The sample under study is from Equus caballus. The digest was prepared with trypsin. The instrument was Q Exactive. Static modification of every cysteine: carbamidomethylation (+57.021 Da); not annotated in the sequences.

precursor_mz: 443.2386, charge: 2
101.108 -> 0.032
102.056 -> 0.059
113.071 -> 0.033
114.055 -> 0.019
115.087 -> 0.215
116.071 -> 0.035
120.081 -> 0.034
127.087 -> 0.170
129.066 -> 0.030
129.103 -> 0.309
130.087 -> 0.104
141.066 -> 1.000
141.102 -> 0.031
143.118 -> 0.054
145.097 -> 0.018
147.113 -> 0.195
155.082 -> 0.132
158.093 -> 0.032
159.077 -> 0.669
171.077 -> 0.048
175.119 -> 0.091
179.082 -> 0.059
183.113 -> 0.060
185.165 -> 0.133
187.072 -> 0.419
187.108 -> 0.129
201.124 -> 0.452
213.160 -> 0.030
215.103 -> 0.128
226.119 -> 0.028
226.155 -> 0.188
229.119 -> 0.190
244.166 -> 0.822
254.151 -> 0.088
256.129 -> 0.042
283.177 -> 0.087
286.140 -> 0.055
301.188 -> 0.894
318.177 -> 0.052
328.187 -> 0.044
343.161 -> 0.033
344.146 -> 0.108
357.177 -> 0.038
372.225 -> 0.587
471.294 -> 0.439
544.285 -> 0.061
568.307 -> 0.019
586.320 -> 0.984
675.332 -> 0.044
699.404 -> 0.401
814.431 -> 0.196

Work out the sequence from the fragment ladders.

With a charge of 2+, the precursor at m/z 443.2386 amounts to 884.463 Da as a neutral molecule.

y series, C-terminal end first, starting from the mass of water plus a proton (19.018):
y1 147.113: +128.095 = K
y2 244.166: +97.053 = P
y3 301.188: +57.022 = G
y4 372.225: +71.037 = A
y5 471.294: +99.069 = V
y6 586.320: +115.026 = D
y7 699.404: +113.084 = L/I
y8 814.431: +115.027 = D
Subtracting the last y ion from MH+: 71.04 = A

The match is ADIDVAGPK (calculated mass 884.460 Da). These steps cannot tell L from I.

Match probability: 99%
Peak annotations: 586.32 [y6] | 301.19 [y3] | 244.17 [y2] | 159.08 [a2] | 372.23 [y4] | 201.12 [int DI-CO] | 471.29 [y5] | 187.07 [b2] | 699.40 [y7] | 129.10 [y1-H2O] | 814.43 [y8] | 147.11 [y1] | 229.12 [int DI] | 226.16 [y2-H2O] | 127.09 [int GP-CO] | 155.08 [int GP] | 187.11 [int DV-CO] | 215.10 [int DV] | 344.15 [int DID] | 130.09 [y1-NH3] | 283.18 [y3-H2O] | 286.14 [int DVA] | 328.19 [int IDV] | 343.16 [int DVAG] | 101.11 [imm(K)] | 129.07 [int AG] | 226.12 [int AGP] | 568.31 [y6-H2O]